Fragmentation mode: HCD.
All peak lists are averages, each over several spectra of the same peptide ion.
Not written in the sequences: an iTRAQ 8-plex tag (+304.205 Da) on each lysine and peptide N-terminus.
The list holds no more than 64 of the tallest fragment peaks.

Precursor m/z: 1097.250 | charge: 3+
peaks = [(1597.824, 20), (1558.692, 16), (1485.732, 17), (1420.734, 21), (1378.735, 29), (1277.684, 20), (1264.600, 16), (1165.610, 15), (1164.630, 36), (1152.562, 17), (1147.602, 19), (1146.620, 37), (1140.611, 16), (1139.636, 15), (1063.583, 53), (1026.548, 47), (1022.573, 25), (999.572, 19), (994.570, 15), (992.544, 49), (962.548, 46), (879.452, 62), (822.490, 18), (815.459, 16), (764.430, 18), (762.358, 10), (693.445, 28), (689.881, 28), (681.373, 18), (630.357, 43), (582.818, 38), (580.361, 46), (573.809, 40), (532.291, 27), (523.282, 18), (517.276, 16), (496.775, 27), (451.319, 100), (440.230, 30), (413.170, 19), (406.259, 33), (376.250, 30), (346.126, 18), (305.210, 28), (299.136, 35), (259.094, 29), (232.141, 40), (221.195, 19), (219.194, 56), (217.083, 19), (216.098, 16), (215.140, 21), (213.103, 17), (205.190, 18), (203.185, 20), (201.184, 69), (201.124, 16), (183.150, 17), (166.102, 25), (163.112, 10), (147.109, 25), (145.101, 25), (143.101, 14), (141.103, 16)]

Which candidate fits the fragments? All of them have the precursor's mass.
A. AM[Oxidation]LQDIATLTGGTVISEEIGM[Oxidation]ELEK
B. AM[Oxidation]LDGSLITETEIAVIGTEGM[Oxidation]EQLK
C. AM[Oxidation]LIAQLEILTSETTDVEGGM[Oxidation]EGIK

Answer: A (AM[Oxidation]LQDIATLTGGTVISEEIGM[Oxidation]ELEK). Series b and y, matched ions: 16 for A, 3 for B and 4 for C.

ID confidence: very strong
Assigned peaks: 216.098 [TGG internal], 305.210 [tag ion], 346.126 [SEE internal], 376.250 [b1], 451.319 [y1], 523.282 [b2], 580.361 [y2], 693.445 [y3], 764.430 [b4], 815.459 [b5-CH4SO], 822.490 [y4], 879.452 [b5], 962.548 [y6-CH4SO], 992.544 [b6], 999.572 [b7-CH4SO], 1026.548 [y6], 1063.583 [b7], 1139.636 [y7], 1140.611 [y19-H2O++], 1146.620 [b8-H2O], 1147.602 [b8-NH3], 1164.630 [b8], 1277.684 [b9], 1378.735 [b10], 1420.734 [y10-CH4SO], 1597.824 [y11]